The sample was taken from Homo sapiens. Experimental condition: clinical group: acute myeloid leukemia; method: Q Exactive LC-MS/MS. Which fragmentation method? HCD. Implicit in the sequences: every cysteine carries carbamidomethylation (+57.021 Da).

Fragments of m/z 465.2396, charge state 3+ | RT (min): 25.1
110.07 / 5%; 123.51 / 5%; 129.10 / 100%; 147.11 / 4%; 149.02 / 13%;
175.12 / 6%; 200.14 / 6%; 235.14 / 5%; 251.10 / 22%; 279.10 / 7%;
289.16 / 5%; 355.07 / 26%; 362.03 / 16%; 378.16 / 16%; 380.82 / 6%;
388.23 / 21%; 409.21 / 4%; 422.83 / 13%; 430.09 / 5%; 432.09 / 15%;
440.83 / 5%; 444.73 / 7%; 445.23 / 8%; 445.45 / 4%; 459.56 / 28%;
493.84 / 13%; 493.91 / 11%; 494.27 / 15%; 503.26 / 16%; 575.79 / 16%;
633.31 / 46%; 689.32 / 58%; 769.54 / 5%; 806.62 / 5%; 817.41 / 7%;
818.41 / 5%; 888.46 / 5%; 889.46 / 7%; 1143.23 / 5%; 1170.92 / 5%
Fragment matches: [(175.12, "y1"), (289.16, "y2"), (388.23, "y3"), (503.26, "y4"), (689.32, "y6"), (817.41, "y7"), (409.21, "y7^2"), (888.46, "y8"), (444.73, "y8^2"), (494.27, "y9^2"), (575.79, "y10^2"), (633.31, "y11^2"), (459.56, "parent-NH3^3"), (200.14, "internal-AK"), (251.10, "internal-DY-CO"), (279.10, "internal-DY"), (378.16, "internal-DYV")]
Best candidate: KDYVAKGEDVNR - 99%
Chemical formula: C59H96N18O21
Bond coverage: 10 of 11
Protein's organism: Homo sapiens
Stretches of unproven order: G7-E8